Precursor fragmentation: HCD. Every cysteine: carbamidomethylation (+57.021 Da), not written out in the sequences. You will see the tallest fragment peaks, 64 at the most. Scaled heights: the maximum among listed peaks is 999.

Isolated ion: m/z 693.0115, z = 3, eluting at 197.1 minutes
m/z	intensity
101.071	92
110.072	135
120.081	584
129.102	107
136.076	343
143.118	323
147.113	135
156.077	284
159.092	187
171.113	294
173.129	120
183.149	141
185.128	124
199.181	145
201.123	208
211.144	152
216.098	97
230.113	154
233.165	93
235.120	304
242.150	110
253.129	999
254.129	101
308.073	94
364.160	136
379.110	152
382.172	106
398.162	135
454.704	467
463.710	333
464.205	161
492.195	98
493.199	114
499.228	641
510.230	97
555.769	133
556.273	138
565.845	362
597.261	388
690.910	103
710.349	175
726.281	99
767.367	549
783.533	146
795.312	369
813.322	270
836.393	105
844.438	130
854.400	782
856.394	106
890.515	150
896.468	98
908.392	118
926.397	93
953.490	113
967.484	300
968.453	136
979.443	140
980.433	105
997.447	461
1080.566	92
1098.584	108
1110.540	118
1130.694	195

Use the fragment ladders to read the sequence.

For precursor m/z 693.0115 and charge 3+: neutral mass 2076.013 Da.

y fragments, read from the C-terminus, starting with one water and one proton (19.018):
y1 156.077: +137.059 = H
y2 253.129: +97.052 = P
y3 382.172: +129.043 = E
y4 510.230: +128.058 = Q
y5 597.261: +87.031 = S
y6 710.349: +113.088 = L/I
y7 767.367: +57.018 = G
y8 854.400: +87.033 = S
y9 967.484: +113.084 = L/I
y10 1080.566: +113.082 = L/I
The whole peptide (MH+) lies 996.45 above the last y ion, matching a gap of unknown composition

Stepping through the b ions from the N-terminus, beginning from a proton (1.007):
b2 308.073: +307.066 = a gap that could be C(+57.02) + M(+15.99)
b3 379.110: +71.037 = A
b4 492.195: +113.085 = L/I
b 813.322: +321.127 = a gap of unknown composition
b 997.447: +184.125 = a gap that could be A + L/I
b 1110.540: +113.093 = L/I

Reading, N- to C-terminus: <307.066>AL<321.127><184.125>LLSGLSQEPH (unresolved stretches are given as masses). L stands for leucine or isoleucine, which have the same mass.

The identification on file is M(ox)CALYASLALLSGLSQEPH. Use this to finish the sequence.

Gap 307.066 -> M(ox)C(cam) (307.066)
Gap 321.127 -> YAS (321.132)
Gap 184.125 -> LA (184.121)
Whole peptide: calculated 2076.002 Da, measured 2076.013.

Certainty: 0.99
Peaks accounted for:
- imm Q, 101.07
- imm H, 110.07
- imm Y, 136.08
- int. GL-28, 143.12
- y1, 156.08
- int. GL, 171.11
- int. SL-28, 173.13
- int. AL, 185.13
- int. SL, 201.12
- int. SQ, 216.10
- y2-18, 235.12
- y2, 253.13
- b2, 308.07
- y3-18, 364.16
- b3, 379.11
- y3, 382.17
- b4, 492.20
- y4-17, 493.20
- y4, 510.23
- y5, 597.26
- y6, 710.35
- y7, 767.37
- b7-18, 795.31
- b7, 813.32
- y8-18, 836.39
- y8, 854.40
- b8-18, 908.39
- y9, 967.48
- b9-18, 979.44
- b9, 997.45
- y10, 1080.57
- b10, 1110.54